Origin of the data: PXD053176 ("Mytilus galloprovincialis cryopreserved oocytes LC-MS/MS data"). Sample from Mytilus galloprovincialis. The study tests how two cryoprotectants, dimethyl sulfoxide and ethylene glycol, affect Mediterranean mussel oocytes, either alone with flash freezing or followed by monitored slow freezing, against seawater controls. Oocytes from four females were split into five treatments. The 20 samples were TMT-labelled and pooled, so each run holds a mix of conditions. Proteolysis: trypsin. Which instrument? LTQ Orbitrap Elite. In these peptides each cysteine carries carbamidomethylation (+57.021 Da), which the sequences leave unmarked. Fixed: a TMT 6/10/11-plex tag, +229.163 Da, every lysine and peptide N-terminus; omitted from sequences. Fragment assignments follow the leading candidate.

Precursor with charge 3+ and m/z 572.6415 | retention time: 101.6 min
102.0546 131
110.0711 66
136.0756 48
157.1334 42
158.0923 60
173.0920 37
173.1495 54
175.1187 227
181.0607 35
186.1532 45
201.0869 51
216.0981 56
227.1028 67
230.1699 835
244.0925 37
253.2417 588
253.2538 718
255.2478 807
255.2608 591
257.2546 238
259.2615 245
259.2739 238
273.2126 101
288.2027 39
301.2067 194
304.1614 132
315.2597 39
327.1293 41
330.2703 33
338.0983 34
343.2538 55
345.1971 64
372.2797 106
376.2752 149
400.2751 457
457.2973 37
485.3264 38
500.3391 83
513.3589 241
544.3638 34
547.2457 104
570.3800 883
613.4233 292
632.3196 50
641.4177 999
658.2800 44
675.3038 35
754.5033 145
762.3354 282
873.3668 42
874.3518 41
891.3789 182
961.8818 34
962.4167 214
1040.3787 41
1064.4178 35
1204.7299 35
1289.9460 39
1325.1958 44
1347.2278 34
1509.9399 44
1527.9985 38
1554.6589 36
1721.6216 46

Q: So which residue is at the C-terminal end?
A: It is arginine (R).

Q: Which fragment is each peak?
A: 175.1187: y1 +R, 304.1614: y2 +E, 547.2457: y4 +NE, 675.3038: y5 +Q, 762.3354: y6 +S, 891.3789: y7 +E, 962.4167: y8 +A, 301.2067: b1 +A, 400.2751: b2 +V, 513.3589: b3 +I, 570.3800: b4 +G, 641.4177: b5 +A, 754.5033: b6 +L, 158.0923: y1-NH3, 658.2800: y5-NH3, 873.3668: y7-H2O, 874.3518: y7-NH3, 273.2126: a1, 372.2797: a2, 613.4233: a5, 173.0920: AE-CO internal, 201.0869: AE internal, 216.0981: SQ internal, 244.0925: NE internal, 102.0546: E immonium, 230.1699: intact tag

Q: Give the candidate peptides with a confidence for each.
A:
1) AVIGALAESQNEER [very strong]